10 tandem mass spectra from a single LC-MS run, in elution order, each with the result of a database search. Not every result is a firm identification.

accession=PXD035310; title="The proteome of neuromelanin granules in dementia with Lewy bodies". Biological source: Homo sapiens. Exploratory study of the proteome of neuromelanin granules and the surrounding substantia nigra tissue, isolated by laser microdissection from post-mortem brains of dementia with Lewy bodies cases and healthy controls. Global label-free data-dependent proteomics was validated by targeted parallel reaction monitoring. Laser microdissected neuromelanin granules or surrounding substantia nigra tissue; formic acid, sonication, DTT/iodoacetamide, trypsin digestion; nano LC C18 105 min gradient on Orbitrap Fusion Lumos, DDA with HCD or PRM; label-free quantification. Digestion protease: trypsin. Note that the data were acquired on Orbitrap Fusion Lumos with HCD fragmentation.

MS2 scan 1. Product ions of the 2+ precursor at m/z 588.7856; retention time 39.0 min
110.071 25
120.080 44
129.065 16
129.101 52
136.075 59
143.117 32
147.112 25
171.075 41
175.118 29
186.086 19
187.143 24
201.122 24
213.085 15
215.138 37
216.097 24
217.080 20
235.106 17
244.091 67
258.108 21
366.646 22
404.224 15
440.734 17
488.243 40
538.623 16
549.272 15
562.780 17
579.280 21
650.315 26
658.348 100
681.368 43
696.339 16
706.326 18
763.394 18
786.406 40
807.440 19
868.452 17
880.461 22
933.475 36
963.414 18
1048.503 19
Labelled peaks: 658.348 y(6), 244.091 b(2), 120.080 Imm-F, 786.406 y(7), 488.243 y(4), 933.475 y(8), 175.118 y(1), 216.097 a(2), 1048.503 y(9), 129.065 b(1)
Peptide matches: {"(+57.02)-ADFQGISPER": "moderate"}

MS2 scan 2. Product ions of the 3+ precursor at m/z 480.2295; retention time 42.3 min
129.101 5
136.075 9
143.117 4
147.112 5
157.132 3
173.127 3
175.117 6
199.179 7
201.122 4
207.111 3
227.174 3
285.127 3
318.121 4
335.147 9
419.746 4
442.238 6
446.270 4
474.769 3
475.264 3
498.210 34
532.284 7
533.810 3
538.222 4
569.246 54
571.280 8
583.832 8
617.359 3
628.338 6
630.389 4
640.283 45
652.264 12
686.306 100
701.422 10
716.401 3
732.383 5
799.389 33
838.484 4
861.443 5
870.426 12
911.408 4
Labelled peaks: 686.306 b(5), 569.246 y(4), 640.283 y(5), 498.210 y(3), 799.389 b(6), 870.426 b(7), 335.147 y(2), 136.075 Imm-Y, 571.280 b(4), 175.117 y(1), 442.238 b(3), 318.121 y(2)-17, 285.127 y(4)^2
Peptide matches: {"(+57.02)-RLDEDLAAYC(+57.02)R": "moderate", "RLD(+57.02)EDLAAYC(+57.02)R": "very low"}
The site of the modification is ambiguous.

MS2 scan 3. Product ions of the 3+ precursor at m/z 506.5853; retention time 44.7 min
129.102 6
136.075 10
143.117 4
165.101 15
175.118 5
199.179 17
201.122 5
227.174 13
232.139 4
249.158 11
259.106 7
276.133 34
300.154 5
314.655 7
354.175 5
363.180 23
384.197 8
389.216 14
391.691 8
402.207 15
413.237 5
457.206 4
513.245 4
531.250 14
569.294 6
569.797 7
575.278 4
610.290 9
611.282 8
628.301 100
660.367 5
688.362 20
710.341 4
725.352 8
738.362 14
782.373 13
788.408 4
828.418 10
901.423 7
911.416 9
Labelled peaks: -
Peptide matches: no reliable match

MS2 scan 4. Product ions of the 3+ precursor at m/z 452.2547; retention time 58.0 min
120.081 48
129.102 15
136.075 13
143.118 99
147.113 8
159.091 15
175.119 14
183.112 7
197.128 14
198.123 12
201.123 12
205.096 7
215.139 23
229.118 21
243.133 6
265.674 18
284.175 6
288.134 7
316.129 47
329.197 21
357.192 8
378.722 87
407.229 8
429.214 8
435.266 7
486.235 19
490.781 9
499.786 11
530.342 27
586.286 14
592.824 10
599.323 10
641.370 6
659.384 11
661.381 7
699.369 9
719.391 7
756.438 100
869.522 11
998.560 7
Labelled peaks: 756.438 y(7), 143.118 a(1), 378.722 y(7)^2, 316.129 internal WE, 530.342 y(5), 215.139 internal EI-28, 329.197 a(2), 486.235 b(3), 265.674 y(5)^2, 159.091 Imm-W, 175.119 y(1), 659.384 y(6), 499.786 y(9)^2, 869.522 y(8), 599.323 b(4), 592.824 y(10)^2, 490.781 y(9)-18^2, 429.214 internal WEI, 357.192 b(2), 435.266 y(8)^2, 998.560 y(9), 288.134 internal WE-28, 243.133 internal EI, 641.370 y(6)-18
Peptide matches: {"(+57.02)-IWEIPEGGLKR": "high"}
Calculated mass: 1353.7405 Da

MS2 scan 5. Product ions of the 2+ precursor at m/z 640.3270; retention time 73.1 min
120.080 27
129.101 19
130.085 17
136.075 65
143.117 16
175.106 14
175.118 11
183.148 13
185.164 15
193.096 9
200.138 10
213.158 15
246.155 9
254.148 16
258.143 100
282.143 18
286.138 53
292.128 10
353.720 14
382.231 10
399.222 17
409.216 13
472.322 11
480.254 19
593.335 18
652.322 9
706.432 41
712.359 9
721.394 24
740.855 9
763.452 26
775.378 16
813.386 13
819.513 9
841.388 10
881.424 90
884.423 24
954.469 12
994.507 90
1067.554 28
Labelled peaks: 258.143 a(2), 881.424 y(7), 994.507 y(8), 136.075 Imm-Y, 286.138 b(2), 721.394 y(6), 480.254 y(4), 593.335 y(5), 399.222 b(3), 409.216 y(3), 175.118 y(1), 246.155 y(2)
Peptide matches: {"(+57.02)-DIIC(+57.02)QIAYAR": "low", "D(+57.02)IIC(+57.02)QIAYAR": "very low"}
The site of the modification is ambiguous.

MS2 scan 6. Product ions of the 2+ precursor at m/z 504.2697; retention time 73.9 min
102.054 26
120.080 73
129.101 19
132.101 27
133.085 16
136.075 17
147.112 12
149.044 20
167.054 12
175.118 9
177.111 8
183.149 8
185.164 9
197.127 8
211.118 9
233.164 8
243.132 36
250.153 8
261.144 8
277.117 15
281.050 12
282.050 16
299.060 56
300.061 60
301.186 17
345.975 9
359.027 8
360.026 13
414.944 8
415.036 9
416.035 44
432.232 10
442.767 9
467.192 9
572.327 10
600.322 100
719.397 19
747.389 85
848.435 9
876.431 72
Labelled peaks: 600.322 b(5), 747.389 b(6), 120.080 Imm-F, 876.431 b(7), 243.132 y(2)-18, 132.101 y(1), 102.054 Imm-E, 719.397 a(6), 277.117 internal FE, 572.327 a(5), 432.232 b(3), 848.435 a(7), 261.144 y(2)
Peptide matches: {"(+57.02)-ARFPAFEL": "very low"}

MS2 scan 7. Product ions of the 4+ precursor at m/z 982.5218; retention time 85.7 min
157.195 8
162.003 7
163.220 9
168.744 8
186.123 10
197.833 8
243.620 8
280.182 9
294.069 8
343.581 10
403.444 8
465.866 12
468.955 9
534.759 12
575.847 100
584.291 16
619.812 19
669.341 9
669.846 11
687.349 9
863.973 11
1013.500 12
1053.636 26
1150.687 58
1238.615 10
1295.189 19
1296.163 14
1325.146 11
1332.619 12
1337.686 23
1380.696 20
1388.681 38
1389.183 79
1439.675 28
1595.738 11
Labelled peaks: 575.847 y(11)^2, 1389.183 b(27)^2+i, 1150.687 y(11), 1388.681 b(27)^2, 1053.636 y(10), 1337.686 b(13), 619.812 b(12)^2, 1295.189 y(25)^2, 584.291 b(11)^2, 534.759 b(10)^2, 669.846 b(13)^2+i, 863.973 y(17)-17^2, 1238.615 b(12), 669.341 b(13)^2
Peptide matches: {"RQGTPNTGQQVAVPDLAHQPSPPVN(+0.98)GQPPLGSLQALVR with an M+1 precursor": "low"}

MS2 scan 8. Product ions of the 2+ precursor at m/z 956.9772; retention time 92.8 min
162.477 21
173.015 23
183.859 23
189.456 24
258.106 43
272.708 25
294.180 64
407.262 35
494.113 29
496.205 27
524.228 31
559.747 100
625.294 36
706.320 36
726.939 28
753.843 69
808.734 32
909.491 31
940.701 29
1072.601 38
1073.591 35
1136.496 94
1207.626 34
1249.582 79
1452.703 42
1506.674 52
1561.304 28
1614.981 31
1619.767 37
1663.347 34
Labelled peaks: -
Peptide matches: none found

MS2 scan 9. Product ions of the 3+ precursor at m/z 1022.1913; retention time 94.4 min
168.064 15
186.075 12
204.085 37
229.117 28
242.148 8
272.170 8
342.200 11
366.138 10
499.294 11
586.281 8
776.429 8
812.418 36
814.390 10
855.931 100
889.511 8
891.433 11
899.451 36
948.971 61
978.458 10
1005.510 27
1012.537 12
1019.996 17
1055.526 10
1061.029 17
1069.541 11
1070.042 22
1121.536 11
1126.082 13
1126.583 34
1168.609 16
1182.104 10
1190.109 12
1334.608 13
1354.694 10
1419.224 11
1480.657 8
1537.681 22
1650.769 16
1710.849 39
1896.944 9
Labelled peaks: 855.931 y(15)^2, 948.971 y(16)^2, 1710.849 y(15), 899.451 y(8), 812.418 y(7), 1126.583 y(19)^2+i, 229.117 b(2), 1005.510 y(17)^2, 1070.042 y(18)^2+i, 1061.029 y(18)-17^2, 1168.609 b(10), 1126.082 y(19)^2, 1012.537 y(9), 1190.109 y(20)^2, 342.200 b(3), 1069.541 y(18)^2, 499.294 y(4), 1055.526 b(9), 814.390 b(7), 1354.694 b(11), 1896.944 y(16), 272.170 y(2), 242.148 internal QL
Peptide matches: {"VELSEQQLQLWPSDVDK(+57.02)LSPTDNLPR": "very low", "VELSEQQLQLWPSDVD(+57.02)KLSPTDNLPR": "very low", "VELSEQQLQLWPSD(+57.02)VDKLSPTDNLPR": "very low"}
The site of the modification is ambiguous.

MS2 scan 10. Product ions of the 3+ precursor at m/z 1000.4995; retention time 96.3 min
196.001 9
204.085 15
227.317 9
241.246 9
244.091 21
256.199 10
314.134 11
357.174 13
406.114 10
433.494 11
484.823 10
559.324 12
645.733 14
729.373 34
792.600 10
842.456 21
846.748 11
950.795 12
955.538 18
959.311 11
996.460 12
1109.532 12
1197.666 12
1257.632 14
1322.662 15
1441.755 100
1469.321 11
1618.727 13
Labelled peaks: 729.373 y(6), 244.091 b(2), 842.456 y(7), 955.538 y(8), 1257.632 y(22)^2, 1618.727 b(14), 357.174 b(3), 1197.666 y(10), 314.134 internal PSE
Peptide matches: {"(+57.02)-ADLESESFRPNLSDPSELLLPDQIEK": "very low"}